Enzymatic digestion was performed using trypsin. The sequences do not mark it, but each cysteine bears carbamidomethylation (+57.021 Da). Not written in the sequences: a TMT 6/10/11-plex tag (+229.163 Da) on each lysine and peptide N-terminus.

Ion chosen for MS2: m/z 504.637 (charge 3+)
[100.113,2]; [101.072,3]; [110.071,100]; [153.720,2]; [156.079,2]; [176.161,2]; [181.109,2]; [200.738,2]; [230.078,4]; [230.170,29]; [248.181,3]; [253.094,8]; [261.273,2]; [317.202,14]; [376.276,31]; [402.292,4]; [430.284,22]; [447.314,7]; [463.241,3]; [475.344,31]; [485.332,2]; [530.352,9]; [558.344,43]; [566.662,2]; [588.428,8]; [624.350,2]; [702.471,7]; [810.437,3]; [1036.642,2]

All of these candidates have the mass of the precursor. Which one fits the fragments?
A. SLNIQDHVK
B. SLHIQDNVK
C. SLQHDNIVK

C fits best. For the b and y ions, the match counts are 4 for A, 4 for B and 8 for C.

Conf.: 99%
Peaks accounted for: [(101.07, "Q immonium"), (110.07, "H immonium"), (230.08, "internal DN"), (230.17, "intact tag"), (253.09, "internal HD"), (317.20, "b1"), (376.28, "y1"), (402.29, "a2"), (430.28, "b2"), (475.34, "y2"), (530.35, "a3"), (558.34, "b3"), (588.43, "y3"), (702.47, "y4"), (810.44, "b5")]